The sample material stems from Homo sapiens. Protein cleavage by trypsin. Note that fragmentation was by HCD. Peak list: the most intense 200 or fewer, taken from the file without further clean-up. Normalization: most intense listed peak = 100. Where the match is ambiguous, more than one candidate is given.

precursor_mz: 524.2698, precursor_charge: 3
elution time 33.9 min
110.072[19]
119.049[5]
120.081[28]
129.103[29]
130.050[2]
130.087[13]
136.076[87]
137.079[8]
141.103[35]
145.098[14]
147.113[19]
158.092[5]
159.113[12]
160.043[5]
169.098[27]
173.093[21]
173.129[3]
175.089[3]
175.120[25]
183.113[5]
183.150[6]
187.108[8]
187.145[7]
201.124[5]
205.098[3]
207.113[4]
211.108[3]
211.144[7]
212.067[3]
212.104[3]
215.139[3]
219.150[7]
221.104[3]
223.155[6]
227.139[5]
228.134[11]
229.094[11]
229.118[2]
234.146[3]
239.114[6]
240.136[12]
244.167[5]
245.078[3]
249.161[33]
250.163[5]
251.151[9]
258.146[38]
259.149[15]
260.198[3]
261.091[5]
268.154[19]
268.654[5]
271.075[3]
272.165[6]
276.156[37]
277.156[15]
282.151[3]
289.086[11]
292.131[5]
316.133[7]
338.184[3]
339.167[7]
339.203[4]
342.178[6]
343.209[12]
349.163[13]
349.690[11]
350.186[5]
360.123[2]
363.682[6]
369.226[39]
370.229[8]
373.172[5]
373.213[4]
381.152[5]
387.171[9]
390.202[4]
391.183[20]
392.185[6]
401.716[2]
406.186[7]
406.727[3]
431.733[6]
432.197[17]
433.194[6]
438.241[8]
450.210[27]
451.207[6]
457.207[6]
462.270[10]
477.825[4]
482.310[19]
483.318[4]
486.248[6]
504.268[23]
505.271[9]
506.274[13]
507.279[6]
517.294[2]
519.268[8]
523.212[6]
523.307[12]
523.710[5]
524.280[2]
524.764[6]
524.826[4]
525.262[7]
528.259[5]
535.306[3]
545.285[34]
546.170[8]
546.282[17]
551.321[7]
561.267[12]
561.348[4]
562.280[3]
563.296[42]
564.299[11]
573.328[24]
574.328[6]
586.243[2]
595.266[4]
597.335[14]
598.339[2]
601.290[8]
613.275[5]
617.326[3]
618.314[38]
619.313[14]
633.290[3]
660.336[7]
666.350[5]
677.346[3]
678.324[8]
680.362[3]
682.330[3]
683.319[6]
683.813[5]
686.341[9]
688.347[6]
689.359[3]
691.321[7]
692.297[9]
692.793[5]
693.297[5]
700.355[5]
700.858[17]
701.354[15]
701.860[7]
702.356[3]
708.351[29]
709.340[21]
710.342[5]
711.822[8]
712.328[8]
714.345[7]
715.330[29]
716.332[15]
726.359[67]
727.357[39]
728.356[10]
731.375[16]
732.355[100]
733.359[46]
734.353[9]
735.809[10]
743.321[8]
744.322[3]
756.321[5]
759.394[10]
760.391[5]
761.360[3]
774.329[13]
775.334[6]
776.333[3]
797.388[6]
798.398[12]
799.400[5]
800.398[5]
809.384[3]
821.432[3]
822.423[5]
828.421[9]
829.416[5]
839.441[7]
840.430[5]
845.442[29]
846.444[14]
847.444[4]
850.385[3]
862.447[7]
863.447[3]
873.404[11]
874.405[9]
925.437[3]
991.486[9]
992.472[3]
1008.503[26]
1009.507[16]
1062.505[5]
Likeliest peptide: PNHTIYINNLN[Deamidated]EK (99%)
Calculated monoisotopic mass: 1569.7787 Da
Precursor error: +5.6 ppm
Bond coverage: 11 of 12
From protein: U1 small nuclear ribonucleoprotein A (SNRPA, P09012)
Organism: Homo sapiens
Precursor neutral mass: 1569.788 Da
Residues the ladder does not order: P1-N2
Peak annotations:
| m/z | ion |
|---|---|
| 110.072 | imm H |
| 129.103 | y1-18 |
| 130.087 | y1-17 |
| 136.076 | imm Y |
| 137.079 | imm Y isotope |
| 147.113 | y1 |
| 187.145 | TI-28 internal |
| 201.124 | LN[Deamidated]-28 internal |
| 212.104 | b2 |
| 215.139 | TI internal |
| 221.104 | HT-18 internal |
| 228.134 | IN internal |
| 229.094 | NN internal |
| 229.118 | LN[Deamidated] internal |
| 239.114 | HT internal |
| 245.078 | N[Deamidated]E internal |
| 249.161 | IY-28 internal |
| 250.163 | IY-28 internal isotope |
| 258.146 | y2-18 |
| 259.149 | y2-18 isotope |
| 276.156 | y2 |
| 277.156 | IY internal |
| 282.151 | b5^2 |
| 342.178 | INN internal |
| 349.163 | b3 |
| 363.682 | b6^2 |
| 373.172 | y3-18 |
| 391.183 | y3 |
| 392.185 | y3 isotope |
| 432.197 | b4-18 |
| 450.210 | b4 |
| 457.207 | NNLN[Deamidated] internal |
| 504.268 | y4 |
| 505.271 | y4 isotope |
| 545.285 | b5-18 |
| 563.296 | b5 |
| 564.299 | b5 isotope |
| 601.290 | y5-17 |
| 618.314 | y5 |
| 619.313 | y5 isotope |
| 708.351 | b6-18 |
| 714.345 | y6-18 |
| 715.330 | y6-17 |
| 716.332 | y6-17 isotope |
| 726.359 | b6 |
| 727.357 | b6 isotope |
| 728.356 | b6 2nd isotope |
| 732.355 | y6 |
| 733.359 | y6 isotope |
| 821.432 | b7-18 |
| 822.423 | b7-17 |
| 839.441 | b7 |
| 845.442 | y7 |
| 846.444 | y7 isotope |
| 847.444 | y7 2nd isotope |
| 1008.503 | y8 |
| 1009.507 | y8 isotope |